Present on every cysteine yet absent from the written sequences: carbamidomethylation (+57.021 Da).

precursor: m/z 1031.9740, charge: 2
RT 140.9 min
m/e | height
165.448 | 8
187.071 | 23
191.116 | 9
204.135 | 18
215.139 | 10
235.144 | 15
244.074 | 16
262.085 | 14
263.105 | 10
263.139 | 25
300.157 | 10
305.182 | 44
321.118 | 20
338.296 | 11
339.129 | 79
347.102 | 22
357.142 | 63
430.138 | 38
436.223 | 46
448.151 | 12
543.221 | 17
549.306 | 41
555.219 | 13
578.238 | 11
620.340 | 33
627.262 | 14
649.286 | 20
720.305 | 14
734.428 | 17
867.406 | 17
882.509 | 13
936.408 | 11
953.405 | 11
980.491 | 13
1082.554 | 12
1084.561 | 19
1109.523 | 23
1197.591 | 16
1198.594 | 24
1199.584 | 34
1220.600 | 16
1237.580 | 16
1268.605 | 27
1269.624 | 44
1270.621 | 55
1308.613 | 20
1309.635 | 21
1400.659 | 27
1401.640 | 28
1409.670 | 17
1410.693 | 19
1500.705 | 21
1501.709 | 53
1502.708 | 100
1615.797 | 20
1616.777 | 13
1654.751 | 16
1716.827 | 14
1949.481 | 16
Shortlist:
1) VYFDETAQEIVDEFAMR (high)
PTMs: none
Elemental formula: C92H135N21O31S
Precursor error: -0.9 ppm
Explained intensity: 11%
Bond coverage: 7 of 16
Measured neutral mass: 2061.933 Da
Fragment annotation:
263.139	b2
1109.523	y9
1308.613	y11
867.406	y7
1409.670	y12
1237.580	y10
235.144	a2
980.491	y8
936.408	b8-H2O
Likely also present: ADCTITMADSDFLALMTGK (2+, m/z 1030.97): b2 187.071, y2 204.135, y3 305.182, b3 347.102, y4 436.223, b4 448.151, y5 549.306, y6 620.340, y10 1082.554, y14 1500.705

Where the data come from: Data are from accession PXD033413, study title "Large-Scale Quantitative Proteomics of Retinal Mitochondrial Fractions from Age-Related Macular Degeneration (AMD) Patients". The sample was taken from Homo sapiens. The sample: material: retinal pigment epithelium, organelle-enriched fraction; clinical group: early AMD (Minnesota Grading System stage 2). The protease here was trypsin. The instrument in this experiment was Orbitrap Fusion Lumos.